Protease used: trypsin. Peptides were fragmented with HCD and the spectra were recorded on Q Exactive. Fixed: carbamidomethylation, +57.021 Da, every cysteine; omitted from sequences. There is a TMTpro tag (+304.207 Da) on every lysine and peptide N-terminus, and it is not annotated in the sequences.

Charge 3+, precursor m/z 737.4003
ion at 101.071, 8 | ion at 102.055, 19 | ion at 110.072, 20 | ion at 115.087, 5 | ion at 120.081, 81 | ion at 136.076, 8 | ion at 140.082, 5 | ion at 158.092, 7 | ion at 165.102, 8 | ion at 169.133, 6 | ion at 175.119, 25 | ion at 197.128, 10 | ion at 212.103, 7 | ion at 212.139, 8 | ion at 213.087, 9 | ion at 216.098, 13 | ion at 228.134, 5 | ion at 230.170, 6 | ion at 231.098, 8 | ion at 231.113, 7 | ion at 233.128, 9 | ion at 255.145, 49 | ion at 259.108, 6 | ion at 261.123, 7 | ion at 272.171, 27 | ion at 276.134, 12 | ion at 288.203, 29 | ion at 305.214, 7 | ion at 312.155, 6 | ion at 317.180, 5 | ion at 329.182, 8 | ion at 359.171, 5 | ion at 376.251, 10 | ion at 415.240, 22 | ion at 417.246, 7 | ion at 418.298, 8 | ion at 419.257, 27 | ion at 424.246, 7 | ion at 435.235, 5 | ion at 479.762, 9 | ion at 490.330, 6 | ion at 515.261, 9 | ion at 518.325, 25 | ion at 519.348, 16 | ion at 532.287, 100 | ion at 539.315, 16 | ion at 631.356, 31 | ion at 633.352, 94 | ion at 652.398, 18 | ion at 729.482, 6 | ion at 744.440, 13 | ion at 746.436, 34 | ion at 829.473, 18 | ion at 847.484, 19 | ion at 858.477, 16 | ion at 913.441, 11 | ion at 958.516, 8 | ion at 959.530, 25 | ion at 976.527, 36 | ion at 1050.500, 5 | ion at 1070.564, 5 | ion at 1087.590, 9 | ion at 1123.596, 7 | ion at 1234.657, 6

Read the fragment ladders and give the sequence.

Precursor m/z = 737.4003, charge = 3+, neutral mass = 2209.179 Da.

With water plus a proton (19.018) as the starting point, the y ladder from the C-terminus reads:
y1 175.119: +156.101 = R
y2 272.171: +97.052 = P
y3 435.235: +163.064 = Y
y4 532.287: +97.052 = P
y5 631.356: +99.069 = V
y6 744.440: +113.084 = L/I
y7 858.477: +114.037 = N
y8 959.530: +101.053 = T
y9 1087.590: +128.060 = Q
y10 1234.657: +147.067 = F
Delta (MH+ - last y): 975.53 = an unread stretch

Reading the b ions from the N-terminus, with a proton (1.007) as the start:
b1 419.257: +418.250 = N with the terminal +304.21
b2 518.325: +99.068 = V
b3 633.352: +115.027 = D
b4 746.436: +113.084 = L/I
b5 847.484: +101.048 = T
b6 976.527: +129.043 = E
b7 1123.596: +147.069 = F

With a calculated mass of 2209.170 Da, NVDLTEFQTNLVPYPR is the matched peptide. These steps cannot tell L from I.

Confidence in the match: 99%
Fragment matches: 532.287 y4 | 633.352 b3 | 120.081 immonium F | 255.145 y2-NH3 | 976.527 b6 | 746.436 b4 | 631.356 y5 | 419.257 b1 | 272.171 y2 | 959.530 y8 | 518.325 b2 | 175.119 y1 | 847.484 b5 | 102.055 immonium E | 829.473 b5-H2O | 858.477 y7 | 744.440 y6 | 216.098 internal TN | 276.134 internal FQ | 197.128 internal VP | 515.261 y4-NH3 | 1087.590 y9 | 233.128 internal PY-CO | 213.087 internal TE-H2O | 136.076 immonium Y | 101.071 immonium Q | 329.182 internal TNL | 231.098 internal TE | 958.516 b6-H2O | 1123.596 b7 | 158.092 y1-NH3 | 261.123 internal PY | 305.214 tag ion | 1234.657 y10 | 490.330 a2 | 169.133 internal VP-CO | 435.235 y3 | 228.134 internal NL | 1070.564 y9-NH3